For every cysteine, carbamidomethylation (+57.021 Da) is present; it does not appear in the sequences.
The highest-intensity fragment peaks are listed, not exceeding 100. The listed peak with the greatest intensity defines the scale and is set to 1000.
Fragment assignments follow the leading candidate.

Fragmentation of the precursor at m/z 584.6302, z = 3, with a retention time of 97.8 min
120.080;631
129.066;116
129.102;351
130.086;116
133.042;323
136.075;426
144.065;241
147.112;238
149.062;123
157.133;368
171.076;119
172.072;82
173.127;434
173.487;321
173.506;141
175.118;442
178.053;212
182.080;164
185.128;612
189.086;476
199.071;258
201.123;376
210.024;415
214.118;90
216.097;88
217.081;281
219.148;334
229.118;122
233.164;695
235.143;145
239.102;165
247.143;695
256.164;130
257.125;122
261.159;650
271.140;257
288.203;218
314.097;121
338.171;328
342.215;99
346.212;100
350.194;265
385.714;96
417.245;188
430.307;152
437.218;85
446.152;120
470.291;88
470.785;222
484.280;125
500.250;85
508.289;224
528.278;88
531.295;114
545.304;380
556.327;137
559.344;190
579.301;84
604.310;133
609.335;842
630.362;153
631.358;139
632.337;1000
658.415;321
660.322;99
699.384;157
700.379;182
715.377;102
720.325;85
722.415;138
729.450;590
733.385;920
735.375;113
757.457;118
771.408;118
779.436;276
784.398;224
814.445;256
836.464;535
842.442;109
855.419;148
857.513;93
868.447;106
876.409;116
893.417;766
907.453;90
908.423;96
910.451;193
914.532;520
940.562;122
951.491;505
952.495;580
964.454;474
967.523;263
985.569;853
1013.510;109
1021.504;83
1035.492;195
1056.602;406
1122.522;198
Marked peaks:
  175.118 y1+ +R
  288.203 y2+ +L
  545.304 y4+ +QE
  632.337 y5+ +S
  733.385 y6+ +T
  893.417 y7+ +C
  964.454 y8+ +A
  1035.492 y9+ +A
  1122.522 y10+ +S
  261.159 b2+ +IF
  417.245 b4+ +VG
  531.295 b5+ +N
  630.362 b6+ +V
  528.278 y4-NH3+
  715.377 y6-H2O+
  342.215 b3-H2O+
  699.384 b7-H2O+
  771.408 b8-NH3+
  842.442 b9-NH3+
  233.164 a2+
  271.140 VGN internal
  120.080 F immonium
  133.042 C(cam) immonium
Leading candidate: IFVGNVSAACTSQELR - 99%
PTMs: only the fixed ones
Formula: C74H122N22O25S
Precursor mass error: +0.9 ppm
Share of listed intensity explained: 31%
Bonds covered: 12 of 15
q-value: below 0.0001
Neutral mass: 1750.869 Da
Order not fixed by the main ion series: I1-F2, V3-G4, Q13-E14
Likely also present: IAAGQAVEAIVK (2+, m/z 585.35): y1+ 147.112, b2+ 185.128, b3+ 256.164, y5+ 559.344, y6+ 658.415, y7+ 729.450, y8+ 857.513, y9+ 914.532, y10+ 985.569, y11+ 1056.602

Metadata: The sample material stems from Mus musculus. Protein digestion was performed with trypsin. Acquisition details: instrument Orbitrap Fusion Lumos, fragmentation HCD.